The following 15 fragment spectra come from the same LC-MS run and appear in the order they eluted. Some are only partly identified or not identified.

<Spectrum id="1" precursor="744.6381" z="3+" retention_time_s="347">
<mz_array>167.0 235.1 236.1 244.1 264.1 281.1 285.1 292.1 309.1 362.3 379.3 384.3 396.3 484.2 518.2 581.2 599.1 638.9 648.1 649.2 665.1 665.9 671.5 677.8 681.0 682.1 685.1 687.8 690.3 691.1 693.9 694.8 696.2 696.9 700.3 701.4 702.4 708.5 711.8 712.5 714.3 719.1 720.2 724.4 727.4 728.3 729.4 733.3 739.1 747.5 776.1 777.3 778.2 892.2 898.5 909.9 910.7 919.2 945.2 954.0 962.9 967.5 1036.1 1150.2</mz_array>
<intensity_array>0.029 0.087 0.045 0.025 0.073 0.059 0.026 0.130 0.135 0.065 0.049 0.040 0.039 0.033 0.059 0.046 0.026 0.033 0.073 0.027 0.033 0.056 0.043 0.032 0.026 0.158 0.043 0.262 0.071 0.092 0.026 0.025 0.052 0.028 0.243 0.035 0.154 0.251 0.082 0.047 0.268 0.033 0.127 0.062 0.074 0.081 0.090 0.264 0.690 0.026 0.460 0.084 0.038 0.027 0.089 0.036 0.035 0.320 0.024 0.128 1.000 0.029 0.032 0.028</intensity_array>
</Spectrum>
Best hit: NH(+57.02)SGNDERDEEDEERESK
Certainty: 20%
Other contenders: (+57.02)-NHSGNDERDEEDEERESK, 15%
Marked peaks (best match):
| m/z | ion |
|---|---|
| 648.1 | y5 |
| 892.2 | y7 |
| 776.1 | y12++ |
| 919.2 | y15++ |
| 962.9 | y16++ |
| 309.1 | b2 |
| 396.3 | b3 |
| 682.1 | b6 |
| 484.2 | b8++ |
| 728.3 | b12++ |
| 702.4 | y11-H2O++ |
| 292.1 | b2-NH3 |
| 281.1 | a2 |
| 649.2 | y5 iso1 |

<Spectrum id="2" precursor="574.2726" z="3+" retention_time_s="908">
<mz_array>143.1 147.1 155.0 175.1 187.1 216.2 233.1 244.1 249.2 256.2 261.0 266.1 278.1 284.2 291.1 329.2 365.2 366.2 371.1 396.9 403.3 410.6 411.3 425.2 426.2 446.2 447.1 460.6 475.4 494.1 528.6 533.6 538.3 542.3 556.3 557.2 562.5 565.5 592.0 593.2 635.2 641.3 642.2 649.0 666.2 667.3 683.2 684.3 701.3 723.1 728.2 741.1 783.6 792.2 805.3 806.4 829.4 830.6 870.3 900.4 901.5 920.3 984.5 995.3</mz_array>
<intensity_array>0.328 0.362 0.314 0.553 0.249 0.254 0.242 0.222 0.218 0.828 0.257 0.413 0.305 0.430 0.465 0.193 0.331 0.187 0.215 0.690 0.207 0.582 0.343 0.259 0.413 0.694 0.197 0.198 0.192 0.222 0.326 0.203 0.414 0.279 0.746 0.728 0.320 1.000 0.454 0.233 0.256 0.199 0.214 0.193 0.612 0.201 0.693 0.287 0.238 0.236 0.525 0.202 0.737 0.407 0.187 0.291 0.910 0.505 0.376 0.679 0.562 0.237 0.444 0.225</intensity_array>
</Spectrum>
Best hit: HQADAC(+57.02)HAYQ(+0.98)IIHR
Certainty: 85%
Other contenders: HQADAC(+57.02)HAYQIIHR at M+1, 10%
Marked peaks (best match):
| m/z | ion |
|---|---|
| 175.1 | y1 |
| 425.2 | y3 |
| 538.3 | y4 |
| 635.2 | y10++ |
| 728.2 | y12++ |
| 266.1 | b2 |
| 683.2 | b6 |
| 410.6 | b7++ |
| 446.2 | b8++ |
| 649.0 | b11++ |
| 249.2 | b2-NH3 |
| 684.3 | b6 iso1 |

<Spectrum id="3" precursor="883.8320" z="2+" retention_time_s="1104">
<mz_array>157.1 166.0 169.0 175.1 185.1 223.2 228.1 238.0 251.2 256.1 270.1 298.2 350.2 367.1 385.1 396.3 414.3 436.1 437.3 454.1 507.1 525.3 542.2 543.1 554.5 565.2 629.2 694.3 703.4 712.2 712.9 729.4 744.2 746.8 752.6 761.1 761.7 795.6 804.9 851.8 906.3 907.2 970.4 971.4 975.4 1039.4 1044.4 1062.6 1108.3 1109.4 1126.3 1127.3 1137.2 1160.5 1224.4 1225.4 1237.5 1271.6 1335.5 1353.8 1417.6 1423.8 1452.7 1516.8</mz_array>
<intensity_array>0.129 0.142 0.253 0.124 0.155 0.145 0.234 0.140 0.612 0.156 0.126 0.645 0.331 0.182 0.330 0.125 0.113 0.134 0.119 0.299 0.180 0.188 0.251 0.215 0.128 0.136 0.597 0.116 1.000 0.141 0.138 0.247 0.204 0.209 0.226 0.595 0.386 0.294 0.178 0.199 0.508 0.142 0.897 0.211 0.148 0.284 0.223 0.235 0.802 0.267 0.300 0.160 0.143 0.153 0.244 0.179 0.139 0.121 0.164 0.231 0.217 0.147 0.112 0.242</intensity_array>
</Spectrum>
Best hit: ASSPAESS(+79.97)PEDSGYM(+15.99)R
Certainty: 95%
Marked peaks:
| m/z | ion |
|---|---|
| 175.1 | y1 |
| 542.2 | y4 |
| 629.2 | y5 |
| 744.2 | y6 |
| 970.4 | y8 |
| 1224.4 | y10 |
| 712.9 | y12++ |
| 761.1 | y13++ |
| 804.9 | y14++ |
| 414.3 | b5 |
| 1225.4 | b12 |
| 157.1 | y1-H2O |
| 1039.4 | y9-H3PO4 |
| 228.1 | b3-H2O |
| 396.3 | b5-H2O |
| 525.3 | b6-H2O or y4-NH3 |
| 971.4 | y8 iso1 |

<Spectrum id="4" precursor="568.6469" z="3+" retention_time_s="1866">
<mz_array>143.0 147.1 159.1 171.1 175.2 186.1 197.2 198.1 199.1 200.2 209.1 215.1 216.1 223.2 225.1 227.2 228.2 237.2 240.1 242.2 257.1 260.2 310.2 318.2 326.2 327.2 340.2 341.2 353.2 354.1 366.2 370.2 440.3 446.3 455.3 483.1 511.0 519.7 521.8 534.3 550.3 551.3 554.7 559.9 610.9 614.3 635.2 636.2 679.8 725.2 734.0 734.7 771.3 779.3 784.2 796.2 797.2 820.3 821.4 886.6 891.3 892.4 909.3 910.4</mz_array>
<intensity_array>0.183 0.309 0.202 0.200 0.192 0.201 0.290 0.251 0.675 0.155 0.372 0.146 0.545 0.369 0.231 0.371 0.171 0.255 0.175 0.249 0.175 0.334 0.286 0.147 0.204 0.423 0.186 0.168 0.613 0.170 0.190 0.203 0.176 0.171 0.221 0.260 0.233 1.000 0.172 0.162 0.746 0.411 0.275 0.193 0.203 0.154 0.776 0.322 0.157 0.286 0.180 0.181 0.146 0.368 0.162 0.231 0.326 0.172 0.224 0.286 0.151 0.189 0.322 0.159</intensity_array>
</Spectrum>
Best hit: HVFVLSEAGKPIYSR at M+1
Certainty: 98%
Marked peaks:
| m/z | ion |
|---|---|
| 635.2 | y5 |
| 318.2 | y5++ |
| 820.3 | y7 |
| 891.3 | y8 |
| 446.3 | y8++ |
| 511.0 | y9++ |
| 610.9 | y11++ |
| 734.0 | y13++ |
| 237.2 | b2 |
| 483.1 | b4 |
| 242.2 | b4++ |
| 366.2 | b3-H2O |
| 209.1 | a2 |
| 636.2 | y5 iso1 |

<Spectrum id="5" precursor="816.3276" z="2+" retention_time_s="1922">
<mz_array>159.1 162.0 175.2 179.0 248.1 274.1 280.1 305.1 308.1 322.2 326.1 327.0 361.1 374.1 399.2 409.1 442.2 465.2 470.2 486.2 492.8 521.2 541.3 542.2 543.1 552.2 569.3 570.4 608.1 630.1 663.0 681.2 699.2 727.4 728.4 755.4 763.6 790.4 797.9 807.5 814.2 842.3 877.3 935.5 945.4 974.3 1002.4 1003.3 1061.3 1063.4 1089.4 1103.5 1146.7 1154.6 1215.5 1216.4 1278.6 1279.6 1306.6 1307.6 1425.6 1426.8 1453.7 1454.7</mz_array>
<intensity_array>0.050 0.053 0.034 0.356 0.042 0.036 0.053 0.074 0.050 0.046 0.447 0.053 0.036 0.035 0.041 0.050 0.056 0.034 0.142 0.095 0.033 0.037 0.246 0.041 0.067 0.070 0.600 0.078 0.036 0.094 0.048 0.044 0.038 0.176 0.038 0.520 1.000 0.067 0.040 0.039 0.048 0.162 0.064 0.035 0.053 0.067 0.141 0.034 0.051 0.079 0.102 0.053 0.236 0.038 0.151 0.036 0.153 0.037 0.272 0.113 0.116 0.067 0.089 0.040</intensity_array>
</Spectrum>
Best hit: RNQAVWSC(+57.02)SGC(+57.02)FC(+57.02)
Certainty: 99%
Marked peaks:
| m/z | ion |
|---|---|
| 179.0 | y1 |
| 326.1 | y2 |
| 486.2 | y3 |
| 543.1 | y4 |
| 630.1 | y5 |
| 790.4 | y6 |
| 877.3 | y7 |
| 1063.4 | y8 |
| 399.2 | b3 |
| 470.2 | b4 |
| 569.3 | b5 |
| 755.4 | b6 |
| 842.3 | b7 |
| 1002.4 | b8 |
| 1089.4 | b9 |
| 1146.7 | b10 |
| 1306.6 | b11 |
| 1453.7 | b12 |
| 308.1 | y2-H2O |
| 1215.5 | y10-H2O |
| 552.2 | b5-NH3 |
| 442.2 | a4 |
| 541.3 | a5 |
| 1278.6 | a11 |
| 1425.6 | a12 |
| 727.4 | b12++ or a6 |
| 807.5 | precursor-H2O++ |
| 159.1 | imm. W |
| 570.4 | b5 iso1 |
| 1003.3 | b8 iso1 |
| 1216.4 | y10-H2O iso1 |
| 1307.6 | b11 iso1 |
| 1454.7 | b12 iso1 |

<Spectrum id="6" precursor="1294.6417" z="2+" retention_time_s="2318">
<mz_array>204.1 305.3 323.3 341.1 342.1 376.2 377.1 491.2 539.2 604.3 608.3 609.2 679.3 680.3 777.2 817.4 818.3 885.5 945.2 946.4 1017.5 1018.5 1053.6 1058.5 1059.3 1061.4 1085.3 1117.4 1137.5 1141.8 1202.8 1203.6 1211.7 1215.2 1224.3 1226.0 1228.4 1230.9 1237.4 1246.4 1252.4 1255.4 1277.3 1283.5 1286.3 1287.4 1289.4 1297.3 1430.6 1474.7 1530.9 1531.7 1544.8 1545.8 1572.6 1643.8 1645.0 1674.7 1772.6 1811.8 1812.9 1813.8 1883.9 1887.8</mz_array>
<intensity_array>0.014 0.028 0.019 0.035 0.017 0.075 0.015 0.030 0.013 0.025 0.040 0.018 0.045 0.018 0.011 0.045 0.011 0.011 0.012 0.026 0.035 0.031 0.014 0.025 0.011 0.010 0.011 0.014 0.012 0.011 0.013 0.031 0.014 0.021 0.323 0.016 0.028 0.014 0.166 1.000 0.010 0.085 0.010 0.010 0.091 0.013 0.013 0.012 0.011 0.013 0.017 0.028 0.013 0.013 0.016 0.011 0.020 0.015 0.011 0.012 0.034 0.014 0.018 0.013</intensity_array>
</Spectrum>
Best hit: SPRPTS(+79.97)APAITQGQVAEGGVLDASAK
Certainty: 55%
Other contenders: S(+79.97)PRPTSAPAITQGQVAEGGVLDASAK, 35%
Marked peaks (best match):
| m/z | ion |
|---|---|
| 305.3 | y3 |
| 376.2 | y4 |
| 491.2 | y5 |
| 604.3 | y6 |
| 817.4 | y9 |
| 946.4 | y10 |
| 1017.5 | y11 |
| 341.1 | b3 |
| 1058.5 | b10 |
| 608.3 | b6-H3PO4 |
| 679.3 | b7-H3PO4 |
| 1544.8 | b16-H3PO4 |
| 377.1 | y4 iso1 |
| 609.2 | b6-H3PO4 iso1 |
| 680.3 | b7-H3PO4 iso1 |
| 818.3 | y9 iso1 |
| 1059.3 | b10 iso1 |
| 1545.8 | b16-H3PO4 iso1 |

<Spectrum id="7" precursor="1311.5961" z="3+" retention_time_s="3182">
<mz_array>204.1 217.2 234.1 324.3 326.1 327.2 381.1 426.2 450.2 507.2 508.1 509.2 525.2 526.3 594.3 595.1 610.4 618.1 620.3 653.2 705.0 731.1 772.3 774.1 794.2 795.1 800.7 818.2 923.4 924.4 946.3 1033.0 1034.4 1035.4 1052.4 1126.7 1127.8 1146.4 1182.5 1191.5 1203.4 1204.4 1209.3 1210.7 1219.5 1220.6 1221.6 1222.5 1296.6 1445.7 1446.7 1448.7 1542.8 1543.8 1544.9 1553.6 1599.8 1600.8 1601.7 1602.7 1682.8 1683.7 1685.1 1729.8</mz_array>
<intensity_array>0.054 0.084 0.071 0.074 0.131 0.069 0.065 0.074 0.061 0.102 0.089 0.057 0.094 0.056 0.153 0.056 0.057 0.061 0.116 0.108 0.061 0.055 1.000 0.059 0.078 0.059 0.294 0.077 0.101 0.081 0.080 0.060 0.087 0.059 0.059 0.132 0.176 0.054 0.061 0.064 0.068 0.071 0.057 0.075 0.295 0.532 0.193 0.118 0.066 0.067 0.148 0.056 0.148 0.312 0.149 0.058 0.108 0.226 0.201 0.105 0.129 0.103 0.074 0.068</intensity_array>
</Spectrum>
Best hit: MLFSPEEM(+15.99)DLSQEQPLDAQQGPPEPAQESLSGSESK
Certainty: 75%
Other contenders: M(+15.99)LFSPEEMDLSQEQPLDAQQGPPEPAQESLSGSESK, 10%
Marked peaks (best match):
| m/z | ion |
|---|---|
| 234.1 | y2 |
| 450.2 | y4 |
| 507.2 | y5 |
| 594.3 | y6 |
| 923.4 | y9 |
| 1219.5 | y12 |
| 610.4 | y12++ |
| 1445.7 | y14 |
| 1542.8 | y15 |
| 772.3 | y15++ |
| 1599.8 | y16 |
| 800.7 | y16++ |
| 1126.7 | y22++ |
| 1296.6 | b11 |
| 1553.6 | b13 |
| 1034.4 | y10-NH3 |
| 1191.5 | b10-H2O |
| 217.2 | a2 |
| 595.1 | y6 iso1 |
| 1035.4 | y10-NH3 iso1 |

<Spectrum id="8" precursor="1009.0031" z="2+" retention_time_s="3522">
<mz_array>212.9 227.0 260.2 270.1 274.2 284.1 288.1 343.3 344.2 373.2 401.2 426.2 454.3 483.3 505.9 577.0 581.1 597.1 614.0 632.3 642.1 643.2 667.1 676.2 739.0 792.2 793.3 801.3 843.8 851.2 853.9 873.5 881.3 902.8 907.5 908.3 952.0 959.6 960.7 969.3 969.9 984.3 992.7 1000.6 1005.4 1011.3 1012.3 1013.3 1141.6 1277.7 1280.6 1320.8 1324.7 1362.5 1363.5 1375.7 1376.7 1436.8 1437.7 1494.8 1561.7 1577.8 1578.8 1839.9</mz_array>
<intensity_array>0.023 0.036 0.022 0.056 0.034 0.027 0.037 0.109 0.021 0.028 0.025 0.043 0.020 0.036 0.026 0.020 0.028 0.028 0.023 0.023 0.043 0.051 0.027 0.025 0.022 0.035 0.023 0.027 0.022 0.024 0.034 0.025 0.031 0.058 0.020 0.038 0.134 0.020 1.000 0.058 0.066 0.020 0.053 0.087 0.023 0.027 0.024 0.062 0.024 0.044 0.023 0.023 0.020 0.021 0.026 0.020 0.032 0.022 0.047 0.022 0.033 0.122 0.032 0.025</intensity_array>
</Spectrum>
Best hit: DRC(+57.02)PLPC(+57.02)IPTLIGT(+79.97)PVK
Certainty: 95%
Marked peaks:
| m/z | ion |
|---|---|
| 343.3 | y3 |
| 581.1 | y5 |
| 908.3 | y8 |
| 1005.4 | y9 |
| 1375.7 | y12 |
| 873.5 | y15++ |
| 642.1 | b5 |
| 1436.8 | b12 |
| 426.2 | y4-H3PO4 |
| 483.3 | y5-H3PO4 |
| 676.2 | y6-H2O |
| 907.5 | y9-H3PO4 |
| 454.3 | y9-H3PO4++ |
| 1277.7 | y12-H3PO4 |
| 881.3 | b7-H2O |

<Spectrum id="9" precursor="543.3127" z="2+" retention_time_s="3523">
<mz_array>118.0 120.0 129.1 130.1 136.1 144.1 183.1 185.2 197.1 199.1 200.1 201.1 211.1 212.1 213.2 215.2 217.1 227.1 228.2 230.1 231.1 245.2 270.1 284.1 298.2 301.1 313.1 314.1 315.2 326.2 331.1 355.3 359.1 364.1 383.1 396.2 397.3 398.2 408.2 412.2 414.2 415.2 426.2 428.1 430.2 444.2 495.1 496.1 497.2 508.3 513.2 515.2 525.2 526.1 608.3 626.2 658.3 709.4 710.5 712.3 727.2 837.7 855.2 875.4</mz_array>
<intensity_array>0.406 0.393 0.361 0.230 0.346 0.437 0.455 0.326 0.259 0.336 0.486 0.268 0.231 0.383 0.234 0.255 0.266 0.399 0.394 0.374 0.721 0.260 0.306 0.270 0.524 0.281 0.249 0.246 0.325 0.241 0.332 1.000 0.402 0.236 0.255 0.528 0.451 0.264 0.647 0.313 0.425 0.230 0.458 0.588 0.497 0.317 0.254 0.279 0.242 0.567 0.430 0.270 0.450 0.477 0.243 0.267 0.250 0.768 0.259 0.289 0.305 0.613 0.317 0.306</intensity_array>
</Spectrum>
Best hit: (+57.02)-GPTISLTQIV
Certainty: 45%
Marked peaks:
| m/z | ion |
|---|---|
| 118.0 | y1 |
| 231.1 | y2 |
| 359.1 | y3 |
| 212.1 | b2 |
| 313.1 | b3 |
| 426.2 | b4 |
| 513.2 | b5 |
| 626.2 | b6 |
| 408.2 | b4-H2O |
| 495.1 | b5-H2O |
| 608.3 | b6-H2O |

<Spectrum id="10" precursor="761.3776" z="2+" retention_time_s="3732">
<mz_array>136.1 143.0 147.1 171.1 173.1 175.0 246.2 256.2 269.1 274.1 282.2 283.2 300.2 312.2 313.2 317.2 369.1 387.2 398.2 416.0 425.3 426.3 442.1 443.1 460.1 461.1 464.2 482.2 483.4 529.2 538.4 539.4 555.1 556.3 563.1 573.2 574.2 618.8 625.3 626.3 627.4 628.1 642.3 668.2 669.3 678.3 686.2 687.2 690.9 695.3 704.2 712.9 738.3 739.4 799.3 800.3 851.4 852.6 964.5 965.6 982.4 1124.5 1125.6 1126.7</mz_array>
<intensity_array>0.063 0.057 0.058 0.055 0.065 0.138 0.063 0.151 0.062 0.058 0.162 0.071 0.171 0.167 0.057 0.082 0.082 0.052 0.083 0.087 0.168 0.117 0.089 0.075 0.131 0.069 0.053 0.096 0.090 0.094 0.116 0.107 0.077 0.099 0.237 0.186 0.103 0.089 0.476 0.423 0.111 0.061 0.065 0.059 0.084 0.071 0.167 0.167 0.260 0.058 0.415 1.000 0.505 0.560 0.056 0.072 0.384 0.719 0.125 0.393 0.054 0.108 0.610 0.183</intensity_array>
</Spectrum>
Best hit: S(+79.97)TEC(+57.02)LLLSLLHR
Certainty: 65%
Other contenders: ST(+79.97)EC(+57.02)LLLSLLHR, 30%
Marked peaks (best match):
| m/z | ion |
|---|---|
| 175.0 | y1 |
| 312.2 | y2 |
| 425.3 | y3 |
| 538.4 | y4 |
| 625.3 | y5 |
| 738.3 | y6 |
| 851.4 | y7 |
| 964.5 | y8 |
| 1124.5 | y9 |
| 563.1 | y9++ |
| 269.1 | b2 |
| 398.2 | b3 |
| 171.1 | b2-H3PO4 |
| 300.2 | b3-H3PO4 |
| 460.1 | b4-H3PO4 |
| 573.2 | b5-H3PO4 |
| 686.2 | b6-H3PO4 |
| 799.3 | b7-H3PO4 |

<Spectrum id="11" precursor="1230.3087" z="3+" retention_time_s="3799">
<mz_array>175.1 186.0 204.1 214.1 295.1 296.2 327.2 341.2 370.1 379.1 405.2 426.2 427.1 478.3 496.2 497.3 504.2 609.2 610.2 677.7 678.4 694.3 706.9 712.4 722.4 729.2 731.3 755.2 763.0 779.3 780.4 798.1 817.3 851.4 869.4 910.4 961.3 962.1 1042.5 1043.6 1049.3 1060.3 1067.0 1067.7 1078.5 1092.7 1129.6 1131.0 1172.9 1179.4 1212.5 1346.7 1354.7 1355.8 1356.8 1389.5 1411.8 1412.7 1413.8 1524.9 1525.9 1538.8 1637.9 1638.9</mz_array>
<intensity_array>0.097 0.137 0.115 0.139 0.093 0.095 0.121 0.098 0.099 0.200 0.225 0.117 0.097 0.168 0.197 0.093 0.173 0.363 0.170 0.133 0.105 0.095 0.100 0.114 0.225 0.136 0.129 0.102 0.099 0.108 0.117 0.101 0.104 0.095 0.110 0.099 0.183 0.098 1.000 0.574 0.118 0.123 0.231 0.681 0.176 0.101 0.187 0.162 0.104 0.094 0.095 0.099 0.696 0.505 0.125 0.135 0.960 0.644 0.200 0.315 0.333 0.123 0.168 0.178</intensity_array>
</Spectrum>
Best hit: NVIATETSYVTGSTMPPTTVILGPSQPQSLIVTER at M+1
Certainty: 80%
Marked peaks:
| m/z | ion |
|---|---|
| 175.1 | y1 |
| 405.2 | y3 |
| 504.2 | y4 |
| 1042.5 | y9 |
| 1354.7 | y12 |
| 1411.8 | y13 |
| 1524.9 | y14 |
| 763.0 | y14++ |
| 1637.9 | y15 |
| 1067.0 | y20++ |
| 214.1 | b2 |
| 327.2 | b3 |
| 1078.5 | b10 |
| 1179.4 | b11 |
| 186.0 | a2 |
| 712.4 | b7-NH3 or y6-H2O |
| 1043.6 | y9 iso1 |
| 1355.8 | y12 iso1 |
| 1412.7 | y13 iso1 |
| 1525.9 | y14 iso1 |
| 1638.9 | y15 iso1 |

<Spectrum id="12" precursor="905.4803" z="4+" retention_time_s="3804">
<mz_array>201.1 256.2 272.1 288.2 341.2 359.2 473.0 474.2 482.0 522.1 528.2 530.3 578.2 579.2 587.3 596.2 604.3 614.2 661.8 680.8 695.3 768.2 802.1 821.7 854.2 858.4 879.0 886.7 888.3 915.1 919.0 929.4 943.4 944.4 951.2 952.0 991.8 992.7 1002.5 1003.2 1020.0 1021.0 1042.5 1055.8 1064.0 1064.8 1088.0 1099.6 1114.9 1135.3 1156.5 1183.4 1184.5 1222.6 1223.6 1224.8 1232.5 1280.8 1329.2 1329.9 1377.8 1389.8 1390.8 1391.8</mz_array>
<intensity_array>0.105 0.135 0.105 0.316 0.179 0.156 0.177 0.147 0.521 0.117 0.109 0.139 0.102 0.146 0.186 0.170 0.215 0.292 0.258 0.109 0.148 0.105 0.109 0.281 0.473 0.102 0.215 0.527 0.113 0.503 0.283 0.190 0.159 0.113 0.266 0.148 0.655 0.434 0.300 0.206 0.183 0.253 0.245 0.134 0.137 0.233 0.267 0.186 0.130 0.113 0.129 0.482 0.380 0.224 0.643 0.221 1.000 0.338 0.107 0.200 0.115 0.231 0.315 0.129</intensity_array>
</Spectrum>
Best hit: unknown

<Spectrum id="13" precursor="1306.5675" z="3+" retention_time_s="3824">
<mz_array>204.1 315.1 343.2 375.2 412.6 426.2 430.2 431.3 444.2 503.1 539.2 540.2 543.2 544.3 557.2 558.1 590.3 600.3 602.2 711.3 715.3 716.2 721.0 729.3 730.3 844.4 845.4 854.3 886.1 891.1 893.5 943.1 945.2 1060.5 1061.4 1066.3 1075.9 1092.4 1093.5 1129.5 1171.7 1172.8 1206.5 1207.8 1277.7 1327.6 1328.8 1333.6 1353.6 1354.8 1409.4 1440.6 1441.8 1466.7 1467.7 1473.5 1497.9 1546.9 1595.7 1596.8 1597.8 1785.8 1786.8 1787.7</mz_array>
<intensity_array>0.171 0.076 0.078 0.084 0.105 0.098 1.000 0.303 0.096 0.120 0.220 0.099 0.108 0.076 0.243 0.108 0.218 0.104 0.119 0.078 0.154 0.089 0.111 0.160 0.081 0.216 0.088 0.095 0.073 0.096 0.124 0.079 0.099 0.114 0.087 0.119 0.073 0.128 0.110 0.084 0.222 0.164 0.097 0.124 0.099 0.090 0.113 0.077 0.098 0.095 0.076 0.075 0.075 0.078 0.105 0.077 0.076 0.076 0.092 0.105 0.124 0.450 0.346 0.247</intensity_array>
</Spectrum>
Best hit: RSSGDVLETFNFLENADDSDEDEENDMIEGIPEGK at M+1
Certainty: 98%
Marked peaks:
| m/z | ion |
|---|---|
| 204.1 | y2 |
| 430.2 | y4 |
| 543.2 | y5 |
| 600.3 | y6 |
| 729.3 | y7 |
| 503.1 | b5 |
| 602.2 | b6 |
| 715.3 | b7 |
| 844.4 | b8 |
| 1092.4 | b10 |
| 1206.5 | b11 |
| 1353.6 | b12 |
| 1466.7 | b13 |
| 1595.7 | b14 |
| 891.1 | b16++ |
| 1171.7 | b21++ |
| 315.1 | y3-H2O |
| 711.3 | y7-H2O |
| 431.3 | y4 iso1 |
| 716.2 | b7 iso1 |
| 730.3 | y7 iso1 |
| 845.4 | b8 iso1 |
| 1093.5 | b10 iso1 |
| 1596.8 | b14 iso1 |

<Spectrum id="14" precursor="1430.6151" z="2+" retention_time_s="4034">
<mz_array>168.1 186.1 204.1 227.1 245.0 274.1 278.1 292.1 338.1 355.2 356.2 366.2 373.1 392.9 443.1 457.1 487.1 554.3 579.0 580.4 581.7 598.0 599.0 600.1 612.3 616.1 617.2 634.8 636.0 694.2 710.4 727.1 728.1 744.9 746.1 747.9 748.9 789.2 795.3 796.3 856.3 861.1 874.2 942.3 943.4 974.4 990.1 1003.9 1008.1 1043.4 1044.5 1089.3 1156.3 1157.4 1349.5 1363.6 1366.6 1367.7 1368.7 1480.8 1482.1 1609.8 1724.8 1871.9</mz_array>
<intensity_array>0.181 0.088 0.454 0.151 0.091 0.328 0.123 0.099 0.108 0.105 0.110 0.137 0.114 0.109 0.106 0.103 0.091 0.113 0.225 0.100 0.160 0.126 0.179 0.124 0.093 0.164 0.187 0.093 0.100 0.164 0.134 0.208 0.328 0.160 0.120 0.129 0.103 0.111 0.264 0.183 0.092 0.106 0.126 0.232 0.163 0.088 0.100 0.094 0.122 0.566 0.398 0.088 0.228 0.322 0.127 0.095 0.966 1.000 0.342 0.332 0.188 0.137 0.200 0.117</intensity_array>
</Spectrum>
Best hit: EDEENQEDFDELPLLTFTDGEDMK at M+1
Certainty: 90%
Marked peaks:
| m/z | ion |
|---|---|
| 278.1 | y2 |
| 694.2 | y6 |
| 795.3 | y7 |
| 942.3 | y8 |
| 1043.4 | y9 |
| 1366.6 | y12 |
| 245.0 | b2 |
| 617.2 | b5 |
| 874.2 | b7 |
| 1349.5 | y12-NH3 |
| 227.1 | b2-H2O |
| 356.2 | b3-H2O |
| 727.1 | b6-H2O |
| 728.1 | b6-NH3 |
| 856.3 | b7-H2O |
| 943.4 | y8 iso1 |
| 1044.5 | y9 iso1 |
| 1367.7 | y12 iso1 |

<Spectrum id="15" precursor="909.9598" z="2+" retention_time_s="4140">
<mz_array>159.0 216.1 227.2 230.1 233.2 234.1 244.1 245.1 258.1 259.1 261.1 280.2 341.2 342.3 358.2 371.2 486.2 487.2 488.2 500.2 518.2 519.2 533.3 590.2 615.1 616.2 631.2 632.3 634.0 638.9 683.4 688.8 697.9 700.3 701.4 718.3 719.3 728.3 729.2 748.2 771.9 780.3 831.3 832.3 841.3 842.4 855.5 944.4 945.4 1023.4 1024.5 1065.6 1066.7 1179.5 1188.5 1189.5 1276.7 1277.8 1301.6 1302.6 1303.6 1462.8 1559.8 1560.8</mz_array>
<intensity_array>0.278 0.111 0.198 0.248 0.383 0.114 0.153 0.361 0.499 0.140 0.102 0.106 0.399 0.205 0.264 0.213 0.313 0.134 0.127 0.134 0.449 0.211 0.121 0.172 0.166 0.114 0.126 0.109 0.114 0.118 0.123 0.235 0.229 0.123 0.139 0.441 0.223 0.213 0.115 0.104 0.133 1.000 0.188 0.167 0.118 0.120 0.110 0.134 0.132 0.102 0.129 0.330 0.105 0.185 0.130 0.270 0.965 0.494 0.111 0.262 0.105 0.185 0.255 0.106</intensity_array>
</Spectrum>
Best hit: LFPC(+57.02)LDELISIHSQF
Certainty: 99%
Marked peaks:
| m/z | ion |
|---|---|
| 718.3 | y6 |
| 831.3 | y7 |
| 944.4 | y8 |
| 780.3 | y13++ |
| 261.1 | b2 |
| 358.2 | b3 |
| 700.3 | y6-H2O |
| 728.3 | b6-H2O |
| 233.2 | a2 |
| 500.2 | b4-H2O or y4-H2O |
| 518.2 | y4 or b4 |
| 631.2 | y5 or b5 |
| 1188.5 | y10 or b10 |
| 1301.6 | y11 or b11 |
| 719.3 | y6 iso1 |
| 729.2 | b6-H2O iso1 |

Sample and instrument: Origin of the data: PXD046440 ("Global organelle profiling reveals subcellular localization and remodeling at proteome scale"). The study's record names Homo sapiens and Human coronavirus OC43. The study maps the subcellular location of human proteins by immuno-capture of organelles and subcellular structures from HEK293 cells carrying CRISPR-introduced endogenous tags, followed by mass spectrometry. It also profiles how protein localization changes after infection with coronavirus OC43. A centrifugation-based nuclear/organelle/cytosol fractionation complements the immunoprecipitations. The sample: strain: HEK293; material: cells. Peptides were produced with trypsin as the protease. The spectra come from Orbitrap Fusion Lumos, and fragmentation was by HCD. MS2 resolution: low (0.5 m/z tolerance).